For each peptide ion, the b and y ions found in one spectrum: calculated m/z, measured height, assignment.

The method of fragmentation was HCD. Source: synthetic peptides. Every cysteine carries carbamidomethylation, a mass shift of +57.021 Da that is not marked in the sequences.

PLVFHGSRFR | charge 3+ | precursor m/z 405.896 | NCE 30
<pre>
  x = 503.272 height = 100 assignment = y8++
  x = 559.815 height = 84 assignment = y9++
  x = 175.119 height = 48 assignment = y1+
  x = 453.738 height = 44 assignment = y7++
  x = 380.204 height = 22 assignment = y6++
  x = 211.144 height = 17 assignment = b2+
  x = 622.342 height = 10 assignment = y5+
  x = 322.187 height = 7 assignment = y2+
  x = 759.401 height = 5 assignment = y6+
</pre>

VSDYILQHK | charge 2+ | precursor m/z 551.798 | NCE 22
<pre>
  x = 502.264 height = 100 assignment = y8++
  x = 458.748 height = 54 assignment = y7++
  x = 525.314 height = 52 assignment = y4+
  x = 916.489 height = 51 assignment = y7+
  x = 638.398 height = 39 assignment = y5+
  x = 1003.521 height = 31 assignment = y8+
  x = 187.108 height = 30 assignment = b2+
  x = 801.462 height = 30 assignment = y6+
  x = 302.135 height = 24 assignment = b3+
  x = 578.282 height = 19 assignment = b5+
  x = 412.230 height = 17 assignment = y3+
  x = 465.198 height = 17 assignment = b4+
  x = 284.172 height = 16 assignment = y2+
  x = 401.235 height = 15 assignment = y6++
  x = 147.113 height = 10 assignment = y1+
  x = 956.484 height = 9 assignment = b8+
  x = 691.366 height = 8 assignment = b6+
  x = 819.425 height = 4 assignment = b7+
</pre>

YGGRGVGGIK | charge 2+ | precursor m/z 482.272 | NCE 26
<pre>
  x = 817.432 height = 100 assignment = b9+
  x = 147.113 height = 62 assignment = y1+
  x = 704.347 height = 43 assignment = b8+
  x = 400.741 height = 14 assignment = y9++
  x = 590.305 height = 9 assignment = b6+
  x = 374.240 height = 8 assignment = y4+
  x = 800.474 height = 8 assignment = y9+
  x = 260.197 height = 6 assignment = y2+
  x = 647.326 height = 6 assignment = b7+
  x = 530.330 height = 5 assignment = y6+
  x = 372.230 height = 4 assignment = y8++
  x = 434.215 height = 4 assignment = b4+
  x = 221.092 height = 3 assignment = b2+
  x = 317.218 height = 3 assignment = y3+
  x = 352.677 height = 3 assignment = b8++
  x = 409.219 height = 3 assignment = b9++
  x = 743.452 height = 3 assignment = y8+
</pre>

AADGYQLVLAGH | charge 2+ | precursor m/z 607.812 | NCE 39
<pre>
  x = 156.077 height = 100 assignment = y1+
  x = 213.098 height = 91 assignment = y2+
  x = 284.135 height = 71 assignment = y3+
  x = 397.219 height = 58 assignment = y4+
  x = 143.081 height = 45 assignment = b2+
  x = 496.288 height = 27 assignment = y5+
  x = 609.372 height = 15 assignment = y6+
  x = 258.108 height = 10 assignment = b3+
  x = 315.130 height = 9 assignment = b4+
  x = 737.430 height = 4 assignment = y7+
  x = 478.193 height = 3 assignment = b5+
  x = 606.252 height = 1 assignment = b6+
  x = 957.515 height = 1 assignment = y9+
  x = 1072.542 height = 1 assignment = y10+
</pre>

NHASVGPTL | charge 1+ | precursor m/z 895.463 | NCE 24
<pre>
  x = 509.247 height = 100 assignment = b5+
  x = 566.268 height = 90 assignment = b6+
  x = 323.146 height = 50 assignment = b3+
  x = 410.178 height = 49 assignment = b4+
  x = 644.361 height = 30 assignment = y7+
  x = 764.369 height = 30 assignment = b8+
  x = 573.324 height = 26 assignment = y6+
  x = 252.109 height = 20 assignment = b2+
  x = 781.420 height = 15 assignment = y8+
  x = 387.224 height = 8 assignment = y4+
  x = 486.292 height = 7 assignment = y5+
</pre>

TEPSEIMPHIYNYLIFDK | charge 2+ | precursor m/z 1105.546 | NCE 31
<pre>
  x = 1422.742 height = 100 assignment = y11+
  x = 409.208 height = 94 assignment = y3+
  x = 990.500 height = 72 assignment = y16++
  x = 262.140 height = 55 assignment = y2+
  x = 522.292 height = 39 assignment = y4+
  x = 1075.546 height = 39 assignment = y8+
  x = 657.309 height = 34 assignment = b6+
  x = 901.445 height = 34 assignment = b15++
  x = 231.098 height = 33 assignment = b2+
  x = 788.361 height = 28 assignment = b13++
  x = 147.113 height = 25 assignment = y1+
  x = 544.225 height = 21 assignment = b5+
  x = 1553.782 height = 21 assignment = y12+
  x = 663.348 height = 17 assignment = y10++
  x = 711.874 height = 17 assignment = y11++
  x = 1325.689 height = 17 assignment = y10+
  x = 635.376 height = 16 assignment = y5+
  x = 1188.630 height = 15 assignment = y9+
  x = 912.483 height = 13 assignment = y7+
  x = 1032.493 height = 11 assignment = b17++
  x = 777.395 height = 6 assignment = y12++
  x = 798.440 height = 6 assignment = y6+
  x = 1022.461 height = 5 assignment = b9+
  x = 1575.715 height = 5 assignment = b13+
  x = 833.937 height = 4 assignment = y13++
  x = 1135.545 height = 4 assignment = b10+
</pre>

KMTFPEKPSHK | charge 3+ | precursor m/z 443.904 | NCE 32
<pre>
  x = 468.257 height = 100 assignment = y4+
  x = 411.727 height = 51 assignment = y7++
  x = 822.447 height = 51 assignment = y7+
  x = 508.259 height = 29 assignment = b4+
  x = 284.172 height = 22 assignment = y2+
  x = 601.305 height = 22 assignment = y10++
  x = 596.352 height = 21 assignment = y5+
  x = 485.261 height = 19 assignment = y8++
  x = 147.113 height = 17 assignment = y1+
  x = 371.204 height = 14 assignment = y3+
  x = 592.300 height = 11 assignment = b10++
  x = 234.632 height = 10 assignment = y4++
  x = 725.394 height = 10 assignment = y6+
  x = 734.354 height = 8 assignment = b6+
  x = 260.143 height = 6 assignment = b2+
  x = 361.190 height = 6 assignment = b3+
  x = 535.785 height = 6 assignment = y9++
  x = 969.515 height = 6 assignment = y8+
  x = 298.679 height = 5 assignment = y5++
  x = 1070.563 height = 3 assignment = y9+
  x = 605.312 height = 2 assignment = b5+
</pre>

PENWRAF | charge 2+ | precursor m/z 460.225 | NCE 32
<pre>
  x = 822.389 height = 100 assignment = y6+
  x = 693.347 height = 88 assignment = y5+
  x = 227.103 height = 21 assignment = b2+
  x = 166.086 height = 17 assignment = y1+
  x = 579.304 height = 16 assignment = y4+
  x = 393.224 height = 6 assignment = y3+
  x = 341.146 height = 5 assignment = b3+
  x = 342.167 height = 5 assignment = b5++
  x = 377.685 height = 2 assignment = b6++
  x = 237.123 height = 1 assignment = y2+
</pre>

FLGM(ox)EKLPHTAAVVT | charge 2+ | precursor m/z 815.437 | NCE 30
<pre>
  x = 656.840 height = 100 assignment = b12++
  x = 706.374 height = 42 assignment = b13++
  x = 621.321 height = 29 assignment = b11++
  x = 755.908 height = 13 assignment = b14++
  x = 261.160 height = 10 assignment = b2+
  x = 585.802 height = 10 assignment = b10++
  x = 835.438 height = 9 assignment = b7+
  x = 219.134 height = 5 assignment = y2+
  x = 318.181 height = 5 assignment = b3+
  x = 535.279 height = 5 assignment = b9++
  x = 795.436 height = 5 assignment = y8+
  x = 741.903 height = 4 assignment = y14++
  x = 1069.550 height = 4 assignment = b9+
  x = 465.217 height = 3 assignment = b4+
  x = 594.259 height = 3 assignment = b5+
  x = 685.361 height = 3 assignment = y13++
  x = 722.354 height = 3 assignment = b6+
  x = 1036.615 height = 2 assignment = y10+
  x = 1165.658 height = 2 assignment = y11+
  x = 1312.672 height = 2 assignment = b12+
  x = 1411.740 height = 2 assignment = b13+
  x = 120.066 height = 1 assignment = y1+
  x = 908.520 height = 1 assignment = y9+
  x = 1170.598 height = 1 assignment = b10+
  x = 1369.714 height = 1 assignment = y13+
</pre>

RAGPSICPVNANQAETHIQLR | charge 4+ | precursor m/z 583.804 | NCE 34
<pre>
  x = 582.336 height = 100 assignment = b6+
  x = 469.252 height = 56 assignment = b5+
  x = 742.366 height = 56 assignment = b7+
  x = 795.921 height = 43 assignment = y14++
  x = 697.860 height = 39 assignment = y12++
  x = 967.532 height = 30 assignment = y8+
  x = 896.495 height = 24 assignment = y7+
  x = 767.452 height = 23 assignment = y6+
  x = 416.262 height = 20 assignment = y3+
  x = 529.346 height = 18 assignment = y4+
  x = 666.405 height = 17 assignment = y5+
  x = 175.119 height = 15 assignment = y1+
  x = 640.839 height = 13 assignment = y11++
  x = 530.950 height = 12 assignment = y14+++
  x = 605.320 height = 12 assignment = y10++
  x = 1095.591 height = 12 assignment = y9+
  x = 1209.633 height = 12 assignment = y10+
  x = 747.395 height = 11 assignment = y13++
  x = 371.687 height = 7 assignment = b7++
  x = 1394.714 height = 7 assignment = y12+
  x = 285.167 height = 6 assignment = b3+
  x = 288.203 height = 6 assignment = y2+
  x = 333.706 height = 5 assignment = y5++
  x = 384.230 height = 5 assignment = y6++
  x = 1280.671 height = 5 assignment = y11+
  x = 548.299 height = 4 assignment = y9++
  x = 938.488 height = 4 assignment = b9+
  x = 484.270 height = 3 assignment = y8++
  x = 291.672 height = 2 assignment = b6++
  x = 420.213 height = 2 assignment = b8++
  x = 448.751 height = 2 assignment = y7++
  x = 562.287 height = 2 assignment = b11++
  x = 875.936 height = 2 assignment = y15++
  x = 1079.545 height = 2 assignment = b20++
</pre>

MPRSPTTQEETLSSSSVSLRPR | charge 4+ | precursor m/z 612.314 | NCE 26
<pre>
  x = 538.296 height = 100 assignment = y10++
  x = 645.362 height = 81 assignment = y12++
  x = 774.405 height = 74 assignment = y14++
  x = 709.884 height = 61 assignment = y13++
  x = 594.838 height = 48 assignment = y11++
  x = 772.403 height = 26 assignment = y21+++
  x = 494.780 height = 24 assignment = y9++
  x = 579.266 height = 22 assignment = b10++
  x = 514.745 height = 20 assignment = b9++
  x = 629.790 height = 18 assignment = b11++
  x = 838.434 height = 16 assignment = y15++
  x = 771.382 height = 14 assignment = b7+
  x = 670.334 height = 13 assignment = b6+
  x = 450.224 height = 12 assignment = b8++
  x = 592.974 height = 12 assignment = y16+++
  x = 559.292 height = 9 assignment = y15+++
  x = 899.440 height = 8 assignment = b8+
  x = 175.119 height = 7 assignment = y1+
  x = 451.264 height = 6 assignment = y8++
  x = 1028.483 height = 6 assignment = b9+
  x = 335.671 height = 5 assignment = b6++
  x = 814.489 height = 5 assignment = y7+
  x = 272.172 height = 4 assignment = y2+
  x = 386.195 height = 4 assignment = b7++
  x = 430.577 height = 4 assignment = y12+++
</pre>